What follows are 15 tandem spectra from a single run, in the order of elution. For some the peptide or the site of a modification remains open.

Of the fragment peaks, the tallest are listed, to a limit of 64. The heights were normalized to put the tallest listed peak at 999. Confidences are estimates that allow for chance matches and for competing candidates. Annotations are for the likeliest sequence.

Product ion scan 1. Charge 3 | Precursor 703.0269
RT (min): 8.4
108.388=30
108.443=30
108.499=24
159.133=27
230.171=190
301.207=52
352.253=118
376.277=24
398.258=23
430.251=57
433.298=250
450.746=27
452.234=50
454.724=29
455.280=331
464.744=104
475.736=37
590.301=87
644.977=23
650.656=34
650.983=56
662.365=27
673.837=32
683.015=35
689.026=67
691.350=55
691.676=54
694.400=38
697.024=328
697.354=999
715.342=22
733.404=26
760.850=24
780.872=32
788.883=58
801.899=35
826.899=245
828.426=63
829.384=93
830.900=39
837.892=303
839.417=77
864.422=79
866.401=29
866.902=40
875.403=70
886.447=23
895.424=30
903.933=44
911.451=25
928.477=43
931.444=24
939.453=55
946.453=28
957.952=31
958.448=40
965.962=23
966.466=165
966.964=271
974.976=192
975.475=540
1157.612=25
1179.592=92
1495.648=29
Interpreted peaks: nothing assigned
Putative peptide: unknown

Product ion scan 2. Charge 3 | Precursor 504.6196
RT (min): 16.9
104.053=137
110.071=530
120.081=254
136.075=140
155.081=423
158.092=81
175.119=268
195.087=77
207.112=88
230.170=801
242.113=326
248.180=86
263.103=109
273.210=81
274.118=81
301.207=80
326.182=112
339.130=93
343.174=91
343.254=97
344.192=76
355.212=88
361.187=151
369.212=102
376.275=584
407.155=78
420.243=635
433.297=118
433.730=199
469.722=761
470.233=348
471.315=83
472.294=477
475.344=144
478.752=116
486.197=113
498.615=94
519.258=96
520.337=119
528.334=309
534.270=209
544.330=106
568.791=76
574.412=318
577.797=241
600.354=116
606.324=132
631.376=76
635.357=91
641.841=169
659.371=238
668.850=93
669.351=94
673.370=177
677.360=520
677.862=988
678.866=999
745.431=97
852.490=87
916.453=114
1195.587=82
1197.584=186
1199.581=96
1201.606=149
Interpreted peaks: 376.275 y1, 475.344 y2, 574.412 y3, 420.243 y6(2+), 606.324 y10(2+), 301.207 b1, 544.330 b4, 673.370 b5, 273.210 a1, 498.615 prec-H2O(3+), 230.170 whole tag
Putative peptide: [TMT6plex]-ASGVEGADVVK[TMT6plex] and a sodium ion in place of a proton (+21.982 Da), position not fixed by the fragments [0.90]

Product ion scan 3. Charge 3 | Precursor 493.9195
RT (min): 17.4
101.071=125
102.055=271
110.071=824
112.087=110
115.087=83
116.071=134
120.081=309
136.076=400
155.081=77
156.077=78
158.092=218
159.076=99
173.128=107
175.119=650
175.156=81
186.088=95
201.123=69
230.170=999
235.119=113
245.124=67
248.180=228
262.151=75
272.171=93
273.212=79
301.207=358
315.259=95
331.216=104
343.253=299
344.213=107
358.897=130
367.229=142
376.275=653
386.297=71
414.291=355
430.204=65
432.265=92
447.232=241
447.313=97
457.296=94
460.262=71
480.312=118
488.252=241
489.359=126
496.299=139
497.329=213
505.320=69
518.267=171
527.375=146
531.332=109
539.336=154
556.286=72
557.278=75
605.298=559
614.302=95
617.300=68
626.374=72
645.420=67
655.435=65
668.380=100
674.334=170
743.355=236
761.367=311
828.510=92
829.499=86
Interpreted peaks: 175.119 y1, 262.151 y2, 447.232 y4, 518.267 y5, 605.298 y6, 488.252 b2, 674.334 b3, 761.367 b4, 158.092 y1-NH3, 245.124 y2-NH3, 430.204 y4-NH3, 743.355 b4-H2O, 331.216 a1, 460.262 a2, 101.071 imm Q, 102.055 imm E, 112.087 imm R-NH3, 230.170 whole tag
Putative peptide: [TMT6plex]-EEWSISAGQSR picked at isotope +1 [0.99]
Calculated mass: 1477.7364 Da | Backbone bonds with an ion: 8 of 10

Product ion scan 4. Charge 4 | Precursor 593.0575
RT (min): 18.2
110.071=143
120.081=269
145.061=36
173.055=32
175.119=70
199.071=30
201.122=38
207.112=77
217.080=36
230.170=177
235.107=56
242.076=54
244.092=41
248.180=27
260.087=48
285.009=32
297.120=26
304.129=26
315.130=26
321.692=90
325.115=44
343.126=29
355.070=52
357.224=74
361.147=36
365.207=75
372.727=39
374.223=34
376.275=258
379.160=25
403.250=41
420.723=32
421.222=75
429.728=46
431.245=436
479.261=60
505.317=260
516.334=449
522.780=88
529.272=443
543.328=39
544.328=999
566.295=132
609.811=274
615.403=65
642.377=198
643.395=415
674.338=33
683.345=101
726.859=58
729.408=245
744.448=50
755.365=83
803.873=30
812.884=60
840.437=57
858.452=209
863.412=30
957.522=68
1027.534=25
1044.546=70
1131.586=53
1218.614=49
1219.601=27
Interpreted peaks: 376.275 y1, 505.317 y2, 642.377 y3, 321.692 y3(2+), 729.408 y4, 365.207 y4(2+), 858.452 y5, 429.728 y5(2+), 957.522 y6, 479.261 y6(2+), 1044.546 y7, 522.780 y7(2+), 1131.586 y8, 566.295 y8(2+), 1218.614 y9, 609.811 y9(2+), 683.345 y10(2+), 726.859 y11(2+), 755.365 y12(2+), 812.884 y13(2+), 863.412 y14(2+), 374.223 b2, 431.245 b3, 544.328 b4, 643.395 b5, 744.448 b6, 840.437 y5-H2O, 420.723 y5-H2O(2+), 1027.534 y7-NH3, 674.338 y10-H2O(2+), 803.873 y13-H2O(2+), 403.250 a3, 516.334 a4, 615.403 a5, 145.061 SG internal, 173.055 N[Deamidated]G internal, 199.071 TN[Deamidated]-H2O internal, 201.122 VT internal, 207.112 SF-CO internal, 217.080 TN[Deamidated] internal, 235.107 SF internal, 242.076 N[Deamidated]GS-H2O internal, 260.087 N[Deamidated]GS internal, 379.160 GSFS internal, 110.071 imm H, 120.081 imm F, 230.170 whole tag, 421.222 y5-H2O(2+) isotope
Putative peptide: [TMT6plex]-GSGIVTN[Deamidated]GSFSSSVESHEK[TMT6plex] picked at isotope +1 [0.90]
Calculated mass: 2367.1960 Da | Backbone bonds with an ion: 17 of 18

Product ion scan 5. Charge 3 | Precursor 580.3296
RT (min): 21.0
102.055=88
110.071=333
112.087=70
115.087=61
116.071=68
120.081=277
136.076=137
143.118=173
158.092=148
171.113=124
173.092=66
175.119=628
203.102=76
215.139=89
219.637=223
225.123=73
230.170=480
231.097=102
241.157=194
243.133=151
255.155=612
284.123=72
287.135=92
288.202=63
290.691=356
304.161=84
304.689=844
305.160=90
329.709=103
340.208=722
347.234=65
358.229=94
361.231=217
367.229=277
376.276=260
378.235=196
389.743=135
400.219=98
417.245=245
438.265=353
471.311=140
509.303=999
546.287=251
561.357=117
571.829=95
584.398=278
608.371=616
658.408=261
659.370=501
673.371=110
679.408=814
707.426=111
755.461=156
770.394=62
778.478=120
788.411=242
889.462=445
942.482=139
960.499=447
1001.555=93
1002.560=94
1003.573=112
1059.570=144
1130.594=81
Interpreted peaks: 175.119 y1, 304.161 y2, 417.245 y3, 546.287 y4, 659.370 y5, 788.411 y6, 889.462 y7, 960.499 y8, 1059.570 y9, 1130.594 y10, 367.229 b1, 438.265 b2, 219.637 b2(2+), 509.303 b3, 255.155 b3(2+), 608.371 b4, 304.689 b4(2+), 679.408 b5, 340.208 b5(2+), 778.478 b6, 389.743 b6(2+), 158.092 y1-NH3, 287.135 y2-NH3, 400.219 y3-NH3, 942.482 y8-H2O, 143.118 AV-CO internal, 171.113 AV internal, 173.092 AT internal, 203.102 TE-CO internal, 215.139 EL-CO internal, 225.123 EL-H2O internal, 231.097 TE internal, 243.133 EL internal, 102.055 imm E, 110.071 imm H, 112.087 imm R-NH3, 230.170 whole tag
Putative peptide: [TMT6plex]-HAAVAVATELELER picked at isotope +1 [0.99]
Calculated mass: 1736.9624 Da | Backbone bonds with an ion: 13 of 13

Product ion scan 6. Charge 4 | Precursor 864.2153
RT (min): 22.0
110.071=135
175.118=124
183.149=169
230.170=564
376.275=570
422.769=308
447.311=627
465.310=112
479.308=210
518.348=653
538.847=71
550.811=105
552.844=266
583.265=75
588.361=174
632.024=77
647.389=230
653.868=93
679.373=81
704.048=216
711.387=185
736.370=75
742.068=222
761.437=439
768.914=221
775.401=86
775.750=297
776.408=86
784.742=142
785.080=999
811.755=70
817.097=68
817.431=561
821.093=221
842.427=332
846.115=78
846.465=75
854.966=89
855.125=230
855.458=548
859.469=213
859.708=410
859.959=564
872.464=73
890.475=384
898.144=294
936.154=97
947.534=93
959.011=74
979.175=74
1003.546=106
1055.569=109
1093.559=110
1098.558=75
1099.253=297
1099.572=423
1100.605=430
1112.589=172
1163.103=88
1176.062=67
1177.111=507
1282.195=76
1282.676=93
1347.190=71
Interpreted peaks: 376.275 y1, 447.311 y2, 518.348 y3, 647.389 y4, 761.437 y5, 890.475 y6, 1003.546 y7, 1100.605 y8, 550.811 y8(2+), 959.011 y13(2+), 422.769 b3(2+), 479.308 b4(2+), 552.844 b5(2+), 588.361 b6(2+), 711.387 b8(2+), 768.914 b9(2+), 947.534 b10(2+), 632.024 b10(3+), 1055.569 b12(2+), 704.048 b12(3+), 1112.589 b13(2+), 742.068 b13(3+), 1177.111 b14(2+), 785.080 b14(3+), 817.431 b15(3+), 1282.195 b16(2+), 855.125 b16(3+), 898.144 b17(3+), 936.154 b18(3+), 979.175 b19(3+), 872.464 y6-H2O, 859.469 prec-H2O(4+), 859.708 prec-NH3(4+), 230.170 whole tag, 855.458 b16(3+) isotope, 859.959 prec-NH3(4+) isotope
Putative peptide: [TMT6plex]-QK[TMT6plex]EIFAMDDK[TMT6plex]SENEPIENEAAK[TMT6plex] picked at isotope +1 [0.99]
Calculated mass: 3451.8316 Da | Backbone bonds with an ion: 17 of 21

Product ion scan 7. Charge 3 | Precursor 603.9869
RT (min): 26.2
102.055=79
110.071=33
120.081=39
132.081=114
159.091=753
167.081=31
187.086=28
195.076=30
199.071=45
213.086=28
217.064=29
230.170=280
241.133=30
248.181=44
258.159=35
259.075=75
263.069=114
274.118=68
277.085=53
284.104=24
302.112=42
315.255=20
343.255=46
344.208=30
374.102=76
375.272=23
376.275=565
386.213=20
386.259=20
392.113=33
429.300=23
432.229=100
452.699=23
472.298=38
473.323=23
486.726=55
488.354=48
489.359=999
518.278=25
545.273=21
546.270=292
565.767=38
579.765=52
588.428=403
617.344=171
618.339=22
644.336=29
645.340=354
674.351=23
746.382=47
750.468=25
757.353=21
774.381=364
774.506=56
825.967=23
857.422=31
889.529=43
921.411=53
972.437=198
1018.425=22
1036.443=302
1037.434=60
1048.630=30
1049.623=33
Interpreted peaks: 376.275 y1, 489.359 y2, 588.428 y3, 774.506 y4, 889.529 y5, 432.229 b2, 546.270 b3, 645.340 b4, 774.381 b5, 921.411 b6, 1036.443 b7, 757.353 b5-NH3, 857.422 b6-CH4SO, 1018.425 b7-H2O, 518.278 a3, 617.344 a4, 746.382 a5, 259.075 EM[Oxidation]-H2O internal, 263.069 M[Oxidation]D internal, 274.118 DW-CO internal, 277.085 EM[Oxidation] internal, 302.112 DW internal, 374.102 EM[Oxidation]D-H2O internal, 392.113 EM[Oxidation]D internal, 102.055 imm E, 159.091 imm W, 230.170 whole tag
Putative peptide: [TMT6plex]-SN[Deamidated]NVEM[Oxidation]DWVLK[TMT6plex] [0.95]
Calculated mass: 1808.9384 Da | Backbone bonds with an ion: 9 of 10

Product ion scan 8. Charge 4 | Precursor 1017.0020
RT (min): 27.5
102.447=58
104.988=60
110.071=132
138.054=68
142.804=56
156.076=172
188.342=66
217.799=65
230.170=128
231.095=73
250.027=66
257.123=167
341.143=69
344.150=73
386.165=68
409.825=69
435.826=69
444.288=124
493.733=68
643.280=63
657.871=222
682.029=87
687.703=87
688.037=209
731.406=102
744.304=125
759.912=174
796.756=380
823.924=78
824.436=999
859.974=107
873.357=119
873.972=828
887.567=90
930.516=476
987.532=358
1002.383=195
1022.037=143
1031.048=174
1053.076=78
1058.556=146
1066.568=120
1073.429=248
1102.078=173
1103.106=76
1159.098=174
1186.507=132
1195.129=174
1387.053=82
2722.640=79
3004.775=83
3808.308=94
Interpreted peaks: 156.076 y1, 257.123 y2, 386.165 y3, 744.304 y6, 873.357 y7, 1002.383 y8, 1073.429 y9, 1186.507 y10, 887.567 b5, 444.288 b5(2+), 657.871 b10(2+), 731.406 b11(2+), 759.912 b12(2+), 824.436 b13(2+), 873.972 b14(2+), 930.516 b15(2+), 987.532 b16(2+), 1031.048 b17(2+), 1066.568 b18(2+), 1102.078 b19(2+), 1159.098 b20(2+), 1022.037 b17-H2O(2+), 231.095 TE internal, 110.071 imm H, 230.170 whole tag
Putative peptide: [TMT6plex]-VGGSK[TMT6plex]PASGDFGEVLNSAANASATETIAEETQEETH picked at isotope +2 [0.98]
Calculated mass: 4061.9707 Da | Backbone bonds with an ion: 20 of 35

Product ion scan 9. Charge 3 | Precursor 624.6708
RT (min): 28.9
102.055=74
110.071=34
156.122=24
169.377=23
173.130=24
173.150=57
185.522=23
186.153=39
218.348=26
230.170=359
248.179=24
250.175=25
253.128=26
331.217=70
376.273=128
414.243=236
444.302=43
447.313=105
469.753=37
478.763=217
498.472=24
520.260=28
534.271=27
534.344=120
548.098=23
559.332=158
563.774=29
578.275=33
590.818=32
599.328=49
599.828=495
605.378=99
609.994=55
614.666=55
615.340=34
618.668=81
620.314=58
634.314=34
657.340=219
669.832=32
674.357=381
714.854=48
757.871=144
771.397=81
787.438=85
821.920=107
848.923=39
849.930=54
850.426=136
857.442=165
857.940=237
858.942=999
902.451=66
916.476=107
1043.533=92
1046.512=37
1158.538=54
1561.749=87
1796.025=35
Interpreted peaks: 376.273 y1, 447.313 y2, 534.344 y3, 605.378 y4, 478.763 y7(2+), 599.828 y9(2+), 657.340 y10(2+), 714.854 y11(2+), 771.397 y12(2+), 331.217 b1, 444.302 b2, 559.332 b3, 674.357 b4, 787.438 b5, 916.476 b6, 590.818 y9-H2O(2+), 618.668 prec-H2O(3+), 102.055 imm E, 230.170 whole tag
Putative peptide: [TMT6plex]-TIDDLEESLASAK[TMT6plex] and a sodium ion in place of a proton (+21.982 Da), position not fixed by the fragments [0.90]

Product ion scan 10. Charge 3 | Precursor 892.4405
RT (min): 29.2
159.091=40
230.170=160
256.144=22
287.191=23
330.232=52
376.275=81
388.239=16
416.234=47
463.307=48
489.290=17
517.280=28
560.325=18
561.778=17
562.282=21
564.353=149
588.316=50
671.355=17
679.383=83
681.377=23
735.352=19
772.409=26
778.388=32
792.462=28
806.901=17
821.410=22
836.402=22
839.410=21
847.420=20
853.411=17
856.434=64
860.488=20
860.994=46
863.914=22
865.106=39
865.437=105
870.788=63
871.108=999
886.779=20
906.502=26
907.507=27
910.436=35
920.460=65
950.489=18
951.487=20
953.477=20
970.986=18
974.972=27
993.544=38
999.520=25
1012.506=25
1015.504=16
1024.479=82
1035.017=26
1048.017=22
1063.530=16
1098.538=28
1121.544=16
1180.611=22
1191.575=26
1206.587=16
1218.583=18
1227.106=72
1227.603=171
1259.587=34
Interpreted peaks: nothing assigned
Putative peptide: no peptide assigned

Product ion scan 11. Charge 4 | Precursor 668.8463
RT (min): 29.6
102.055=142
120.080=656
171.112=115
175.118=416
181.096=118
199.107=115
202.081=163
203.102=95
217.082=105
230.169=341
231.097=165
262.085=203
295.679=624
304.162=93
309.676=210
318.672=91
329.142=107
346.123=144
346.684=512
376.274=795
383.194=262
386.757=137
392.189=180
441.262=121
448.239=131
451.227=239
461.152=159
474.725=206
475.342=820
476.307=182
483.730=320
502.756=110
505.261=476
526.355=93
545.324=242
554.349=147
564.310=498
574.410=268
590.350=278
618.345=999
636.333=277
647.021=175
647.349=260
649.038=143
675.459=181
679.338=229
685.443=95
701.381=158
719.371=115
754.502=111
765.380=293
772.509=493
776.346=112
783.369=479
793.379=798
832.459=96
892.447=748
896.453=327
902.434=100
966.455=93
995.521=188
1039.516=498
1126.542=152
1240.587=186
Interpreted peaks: 376.274 y1, 475.342 y2, 574.410 y3, 675.459 y4, 772.509 y5, 386.757 y5(2+), 476.307 b2, 636.333 b3, 783.369 b4, 896.453 b5, 995.521 b6, 754.502 y5-H2O, 719.371 b4-CH4SO, 832.459 b5-CH4SO, 346.123 TED internal, 461.152 TEDD internal, 102.055 imm E, 120.080 imm F, 230.169 whole tag
Putative peptide: [TMT6plex]-FVC[Carbamidomethyl]M[Oxidation]LVTEDDVSEEPTVVK[TMT6plex] picked at isotope +1 [0.99]
Calculated mass: 2670.3538 Da | Backbone bonds with an ion: 10 of 18

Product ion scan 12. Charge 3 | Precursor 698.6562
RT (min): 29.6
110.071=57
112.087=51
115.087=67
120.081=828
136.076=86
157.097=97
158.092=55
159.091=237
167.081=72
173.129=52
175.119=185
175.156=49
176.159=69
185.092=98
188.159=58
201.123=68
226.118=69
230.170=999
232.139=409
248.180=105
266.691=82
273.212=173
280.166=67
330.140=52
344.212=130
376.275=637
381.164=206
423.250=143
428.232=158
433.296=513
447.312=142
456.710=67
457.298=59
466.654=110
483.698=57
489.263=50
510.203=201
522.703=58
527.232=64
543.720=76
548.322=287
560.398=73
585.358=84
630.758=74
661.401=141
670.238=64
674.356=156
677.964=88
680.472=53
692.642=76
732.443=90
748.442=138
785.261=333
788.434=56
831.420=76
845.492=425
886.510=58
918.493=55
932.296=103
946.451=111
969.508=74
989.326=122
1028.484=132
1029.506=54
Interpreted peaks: 376.275 y1, 433.296 y2, 548.322 y3, 661.401 y4, 748.442 y5, 845.492 y6, 423.250 y6(2+), 381.164 b1, 510.203 b2, 670.238 b3, 785.261 b4, 932.296 b5, 989.326 b6, 692.642 prec-H2O(3+), 157.097 PS-CO internal, 167.081 PS-H2O internal, 173.129 SL-CO internal, 185.092 PS internal, 201.123 SL internal, 120.081 imm F, 230.170 whole tag
Putative peptide: [TMT6plex]-C[Trioxidation]EC[Carbamidomethyl]DM[Oxidation]GFLPSLDGK[TMT6plex] [0.90]
Calculated mass: 2092.9521 Da | Backbone bonds with an ion: 12 of 13

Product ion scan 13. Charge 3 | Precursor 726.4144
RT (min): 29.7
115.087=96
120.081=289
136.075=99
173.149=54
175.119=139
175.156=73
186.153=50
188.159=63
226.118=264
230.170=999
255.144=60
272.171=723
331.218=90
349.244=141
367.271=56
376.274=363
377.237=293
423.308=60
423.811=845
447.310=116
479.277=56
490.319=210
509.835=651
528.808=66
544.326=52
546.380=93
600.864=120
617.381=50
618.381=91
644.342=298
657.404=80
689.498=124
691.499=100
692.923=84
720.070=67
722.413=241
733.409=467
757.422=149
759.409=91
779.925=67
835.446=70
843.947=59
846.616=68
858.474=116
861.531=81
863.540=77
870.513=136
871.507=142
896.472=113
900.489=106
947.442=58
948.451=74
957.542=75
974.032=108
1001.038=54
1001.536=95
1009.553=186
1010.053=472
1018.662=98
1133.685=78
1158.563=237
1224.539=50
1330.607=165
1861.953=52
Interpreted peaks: 376.274 y1, 367.271 y2(2+), 846.616 y3, 423.811 y3(2+), 1018.662 y5, 509.835 y5(2+), 1133.685 y6, 722.413 y8(2+), 779.925 y9(2+), 843.947 y10(2+), 900.489 y11(2+), 377.237 b1, 490.319 b2, 618.381 b3, 733.409 b4, 896.472 b5, 1158.563 b7, 1330.607 b9, 835.446 y10-NH3(2+), 349.244 a1, 720.070 prec-H2O(3+), 120.081 imm F, 136.075 imm Y, 230.170 whole tag
Putative peptide: [TMT6plex]-FLQDYFDGN[Deamidated]LK[TMT6plex]K[TMT6plex] picked at isotope +1 [0.90]
Calculated mass: 2175.2184 Da | Backbone bonds with an ion: 10 of 11

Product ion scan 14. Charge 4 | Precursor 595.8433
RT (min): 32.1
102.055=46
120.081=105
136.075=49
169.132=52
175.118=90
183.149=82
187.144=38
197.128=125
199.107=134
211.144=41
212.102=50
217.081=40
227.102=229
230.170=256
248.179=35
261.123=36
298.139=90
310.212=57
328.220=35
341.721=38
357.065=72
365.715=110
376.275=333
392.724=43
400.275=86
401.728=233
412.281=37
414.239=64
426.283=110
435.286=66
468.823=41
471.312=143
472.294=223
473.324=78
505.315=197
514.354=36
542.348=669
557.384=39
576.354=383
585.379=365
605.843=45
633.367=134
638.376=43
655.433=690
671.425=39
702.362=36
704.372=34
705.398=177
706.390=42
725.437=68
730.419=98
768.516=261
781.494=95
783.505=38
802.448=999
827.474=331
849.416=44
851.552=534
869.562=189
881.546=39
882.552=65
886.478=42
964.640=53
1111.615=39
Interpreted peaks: 175.118 y1, 633.367 y5, 730.419 y6, 365.715 y6(2+), 827.474 y7, 414.239 y7(2+), 472.294 b2, 585.379 b3, 781.494 b5, 882.552 b6, 1111.615 b8, 557.384 a3, 102.055 imm E, 136.075 imm Y, 230.170 whole tag
Putative peptide: [TMT6plex]-IELPVTDNVQTIPPPYVVR picked at isotope +1 [0.99]
Calculated mass: 2378.3412 Da | Backbone bonds with an ion: 9 of 18

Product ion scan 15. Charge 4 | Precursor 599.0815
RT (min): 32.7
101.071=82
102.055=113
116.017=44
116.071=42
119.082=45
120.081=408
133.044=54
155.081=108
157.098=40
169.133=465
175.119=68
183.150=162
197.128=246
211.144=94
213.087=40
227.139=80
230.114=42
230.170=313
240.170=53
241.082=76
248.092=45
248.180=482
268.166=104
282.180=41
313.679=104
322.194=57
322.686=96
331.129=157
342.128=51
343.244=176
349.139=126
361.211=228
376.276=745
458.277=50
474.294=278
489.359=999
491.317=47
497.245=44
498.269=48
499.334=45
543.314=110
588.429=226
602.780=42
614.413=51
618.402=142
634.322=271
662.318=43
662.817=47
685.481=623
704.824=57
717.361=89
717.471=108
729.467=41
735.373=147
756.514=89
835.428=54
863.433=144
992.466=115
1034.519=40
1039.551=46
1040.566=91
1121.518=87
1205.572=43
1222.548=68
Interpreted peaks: 376.276 y1, 489.359 y2, 588.429 y3, 685.481 y4, 343.244 y4(2+), 756.514 y5, 361.211 b1, 474.294 b2, 634.322 b3, 735.373 b4, 863.433 b5, 992.466 b6, 1121.518 b7, 717.361 b4-H2O, 155.081 GP internal, 169.133 PV-CO internal, 183.150 PL-CO internal, 197.128 PV internal, 211.144 PL internal, 230.114 TQ internal, 268.166 GPL internal, 282.180 PLA internal, 101.071 imm Q, 102.055 imm E, 120.081 imm F, 133.044 imm C(cam), 230.170 whole tag
Putative peptide: [TMT6plex]-MLC[Carbamidomethyl]TQEETFGPLAPVIK[TMT6plex] picked at isotope +1 [0.99]
Calculated mass: 2391.2948 Da | Backbone bonds with an ion: 12 of 16

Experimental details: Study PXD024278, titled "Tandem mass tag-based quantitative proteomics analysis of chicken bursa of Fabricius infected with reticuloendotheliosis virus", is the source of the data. Taxon: Gallus gallus. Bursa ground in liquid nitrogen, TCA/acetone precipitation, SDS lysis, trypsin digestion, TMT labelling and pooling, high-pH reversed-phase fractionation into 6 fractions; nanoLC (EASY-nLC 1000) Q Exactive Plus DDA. Recorded for this sample: strain: specific-pathogen-free chicken; material: bursa of Fabricius; fraction: 5. The digest was prepared with trypsin. Tandem mass spectra were obtained on Q Exactive Plus by means of HCD fragmentation.